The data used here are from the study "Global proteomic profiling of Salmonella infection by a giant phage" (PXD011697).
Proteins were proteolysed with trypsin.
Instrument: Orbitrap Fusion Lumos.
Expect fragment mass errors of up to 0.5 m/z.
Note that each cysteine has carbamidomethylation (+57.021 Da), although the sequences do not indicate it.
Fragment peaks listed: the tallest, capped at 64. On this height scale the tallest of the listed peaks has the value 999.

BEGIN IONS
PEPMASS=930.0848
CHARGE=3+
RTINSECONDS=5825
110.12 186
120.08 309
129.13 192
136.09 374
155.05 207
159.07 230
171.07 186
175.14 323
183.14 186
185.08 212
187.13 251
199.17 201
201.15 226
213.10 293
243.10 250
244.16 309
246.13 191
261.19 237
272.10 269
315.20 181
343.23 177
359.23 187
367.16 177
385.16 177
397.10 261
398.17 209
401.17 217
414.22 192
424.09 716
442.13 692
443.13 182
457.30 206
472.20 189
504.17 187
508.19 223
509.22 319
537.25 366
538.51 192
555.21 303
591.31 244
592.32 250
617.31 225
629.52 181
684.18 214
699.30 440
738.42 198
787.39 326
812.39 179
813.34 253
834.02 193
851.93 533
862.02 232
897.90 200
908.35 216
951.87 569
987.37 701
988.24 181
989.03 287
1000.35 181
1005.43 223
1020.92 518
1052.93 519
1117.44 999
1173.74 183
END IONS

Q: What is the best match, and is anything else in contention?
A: [Gln->pyro-Glu]-QDNTIEMASLESCIREDLNENAPR, 0.99

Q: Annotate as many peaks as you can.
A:
  175.14 y1
  272.10 y2
  343.23 y3
  457.30 y4
  813.34 y7
  787.39 y13²⁺
  851.93 y14²⁺
  908.35 y15²⁺
  951.87 y16²⁺
  987.37 y17²⁺
  1052.93 y18²⁺
  1117.44 y19²⁺
  442.13 b4
  555.21 b5
  684.18 b6
  424.09 b4-H2O
  537.25 b5-H2O
  443.13 b4 iso1

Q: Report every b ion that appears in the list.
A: b4, b5 and b6.

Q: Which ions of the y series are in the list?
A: y1, y2, y3, y4, y7, y13, y14, y15, y16, y17, y18 and y19.

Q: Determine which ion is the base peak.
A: The ion y19²⁺ gives the peak at m/z 1117.44; it corresponds to the last 19 residues (EMASLESCIREDLNENAPR), charge 2+.

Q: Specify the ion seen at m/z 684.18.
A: The signal at m/z 684.18 corresponds to b6, namely the first 6 residues (QDNTIE), charge 1+.